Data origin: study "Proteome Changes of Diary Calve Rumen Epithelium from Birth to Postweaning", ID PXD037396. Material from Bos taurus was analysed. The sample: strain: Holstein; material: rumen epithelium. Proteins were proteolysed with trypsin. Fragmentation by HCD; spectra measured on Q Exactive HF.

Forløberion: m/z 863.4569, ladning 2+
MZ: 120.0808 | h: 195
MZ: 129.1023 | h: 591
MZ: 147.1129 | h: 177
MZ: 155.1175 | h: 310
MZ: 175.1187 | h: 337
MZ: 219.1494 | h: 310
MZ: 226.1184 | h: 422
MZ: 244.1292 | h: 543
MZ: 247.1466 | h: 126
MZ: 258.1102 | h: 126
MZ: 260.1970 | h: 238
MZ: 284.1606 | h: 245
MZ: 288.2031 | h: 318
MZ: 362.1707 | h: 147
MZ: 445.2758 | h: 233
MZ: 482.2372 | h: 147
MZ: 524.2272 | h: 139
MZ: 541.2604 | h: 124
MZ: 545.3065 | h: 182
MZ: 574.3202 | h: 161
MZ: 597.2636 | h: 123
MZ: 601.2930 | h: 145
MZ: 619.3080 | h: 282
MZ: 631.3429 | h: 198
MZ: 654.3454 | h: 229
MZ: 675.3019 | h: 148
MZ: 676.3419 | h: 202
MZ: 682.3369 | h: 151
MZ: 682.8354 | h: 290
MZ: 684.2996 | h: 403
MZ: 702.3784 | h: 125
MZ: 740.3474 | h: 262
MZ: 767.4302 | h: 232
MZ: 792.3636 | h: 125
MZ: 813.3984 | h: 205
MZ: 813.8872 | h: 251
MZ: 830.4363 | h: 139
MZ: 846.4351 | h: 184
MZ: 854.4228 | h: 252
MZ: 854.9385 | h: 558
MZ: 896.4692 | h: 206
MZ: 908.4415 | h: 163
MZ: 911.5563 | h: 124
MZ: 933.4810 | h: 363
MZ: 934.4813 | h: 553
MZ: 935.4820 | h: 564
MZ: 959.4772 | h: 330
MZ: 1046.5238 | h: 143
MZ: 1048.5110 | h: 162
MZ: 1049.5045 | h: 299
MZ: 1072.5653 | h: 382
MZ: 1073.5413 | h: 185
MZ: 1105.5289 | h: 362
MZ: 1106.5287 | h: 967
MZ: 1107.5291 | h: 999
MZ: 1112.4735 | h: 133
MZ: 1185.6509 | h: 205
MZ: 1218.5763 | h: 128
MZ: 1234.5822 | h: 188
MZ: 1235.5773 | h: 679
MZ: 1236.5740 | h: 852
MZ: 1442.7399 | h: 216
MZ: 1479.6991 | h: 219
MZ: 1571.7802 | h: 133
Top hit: [Delta:H(2)C(2)]-KEEQLLEQQEGQLK, 0.80
Fragment matches:
y1-H2O: 129.1023
precursor-NH3 2+: 854.9385
y9: 1072.5653
y8: 959.4772
b1: 155.1175
b2: 284.1606
y2: 260.1970
y4: 445.2758
b6: 767.4302
b5: 654.3454
y12: 1442.7399
b7: 896.4692
y10: 1185.6509
y1: 147.1129
y5: 574.3202
y7: 830.4363
y13: 1571.7802
y6: 702.3784
b4: 541.2604